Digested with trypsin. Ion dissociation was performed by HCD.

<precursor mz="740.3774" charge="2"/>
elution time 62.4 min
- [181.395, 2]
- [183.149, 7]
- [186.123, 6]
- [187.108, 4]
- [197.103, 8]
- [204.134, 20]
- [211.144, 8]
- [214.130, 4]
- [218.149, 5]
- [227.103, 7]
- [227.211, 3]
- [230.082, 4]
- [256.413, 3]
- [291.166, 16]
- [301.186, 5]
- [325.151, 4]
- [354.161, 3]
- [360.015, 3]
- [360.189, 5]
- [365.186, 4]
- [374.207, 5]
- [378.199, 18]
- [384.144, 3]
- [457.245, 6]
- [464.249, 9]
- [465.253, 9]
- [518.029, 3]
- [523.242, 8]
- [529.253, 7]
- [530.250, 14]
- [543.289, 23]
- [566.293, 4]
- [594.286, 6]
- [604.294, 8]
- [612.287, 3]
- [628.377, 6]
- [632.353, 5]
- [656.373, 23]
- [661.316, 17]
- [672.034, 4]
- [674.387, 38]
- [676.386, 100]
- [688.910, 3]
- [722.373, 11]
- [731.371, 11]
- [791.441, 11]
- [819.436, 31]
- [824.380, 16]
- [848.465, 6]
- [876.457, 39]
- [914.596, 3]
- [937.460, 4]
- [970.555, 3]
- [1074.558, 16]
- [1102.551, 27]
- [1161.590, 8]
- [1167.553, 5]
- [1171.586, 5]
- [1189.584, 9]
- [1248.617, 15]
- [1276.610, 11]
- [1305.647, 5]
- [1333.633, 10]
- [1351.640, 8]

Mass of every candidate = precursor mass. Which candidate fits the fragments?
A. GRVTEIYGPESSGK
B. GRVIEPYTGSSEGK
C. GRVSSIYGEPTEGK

Candidate A. The matched b and y ions number 17 for A, 5 for B and 5 for C.

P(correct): 0.99
Fragment matches:
ion	m/z
y2-18	186.12
y2-17	187.11
b2-17	197.10
y2	204.13
b2	214.13
internal PE	227.10
y3	291.17
y4-18	360.19
y4	378.20
b5	543.29
y6	604.29
a6	628.38
b6	656.37
y7	661.32
prec-18^2	731.37
a7	791.44
b7	819.44
y8	824.38
a8	848.47
b8	876.46
y9	937.46
a10	1074.56
b10	1102.55
a11	1161.59
y11	1167.55
b11	1189.58
y12-18	1248.62
b12	1276.61
a13	1305.65
b13	1333.63